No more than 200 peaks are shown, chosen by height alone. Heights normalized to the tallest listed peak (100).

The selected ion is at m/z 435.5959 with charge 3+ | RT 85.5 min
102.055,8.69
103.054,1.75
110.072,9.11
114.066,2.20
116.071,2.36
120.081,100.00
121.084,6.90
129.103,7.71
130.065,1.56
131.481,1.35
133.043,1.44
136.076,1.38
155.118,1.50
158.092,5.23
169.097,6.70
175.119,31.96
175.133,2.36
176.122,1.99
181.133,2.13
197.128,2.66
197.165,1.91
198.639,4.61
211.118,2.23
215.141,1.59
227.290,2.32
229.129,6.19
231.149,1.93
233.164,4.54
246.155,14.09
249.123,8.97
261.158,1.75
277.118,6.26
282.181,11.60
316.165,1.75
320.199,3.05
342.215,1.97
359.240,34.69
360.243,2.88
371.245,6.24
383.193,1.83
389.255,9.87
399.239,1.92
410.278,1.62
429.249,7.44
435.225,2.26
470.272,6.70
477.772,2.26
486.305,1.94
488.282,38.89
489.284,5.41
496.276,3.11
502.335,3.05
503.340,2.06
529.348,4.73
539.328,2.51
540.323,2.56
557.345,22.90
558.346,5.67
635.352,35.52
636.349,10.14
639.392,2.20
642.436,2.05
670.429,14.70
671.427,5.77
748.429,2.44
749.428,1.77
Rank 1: KLFPALFELAR
Confidence in the match: confident, 99%
Modifications: none
Formula: C64H101N15O14
Calculated mass: 1303.7652 Da
Bonds covered: 8 of 10
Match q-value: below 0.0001
From protein: Glucose-6-phosphate 1-dehydrogenase (zwf, Q1DDQ9)
Taxon: Myxococcus xanthus
What each peak is: F immonium at 120.081, y4 at 488.282, y5 at 635.352, y3 at 359.240, y1 at 175.119, b5 at 557.345, b6 at 670.429, y2 at 246.155, int PAL at 282.181, b3 at 389.255, int FE-CO at 249.123, E immonium at 102.055, int LFPA at 429.249, F immonium iso1 at 121.084, int PA at 169.097, y4-H2O at 470.272, int FE at 277.118, b3-H2O at 371.245, y2-NH3 at 229.129, b6 iso1 at 671.427, b5 iso1 at 558.346, y4 iso1 at 489.284, y1-NH3 at 158.092, a5 at 529.348, int LF-CO at 233.164, y3 iso1 at 360.243, b5-NH3 at 540.323, b5-H2O at 539.328, y6 at 748.429, a6 at 642.436, y1 iso1 at 176.122, y3-NH3 at 342.215, b4 at 486.305, y6 iso1 at 749.428, int FPA at 316.165, int LF at 261.158

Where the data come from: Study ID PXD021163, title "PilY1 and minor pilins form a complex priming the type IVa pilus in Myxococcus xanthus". The sample originates from Myxococcus xanthus DK 1622. Conditions of this sample: strain: DK1622 derivative. Proteolytic enzyme: trypsin. Instrument for these spectra: Q Exactive.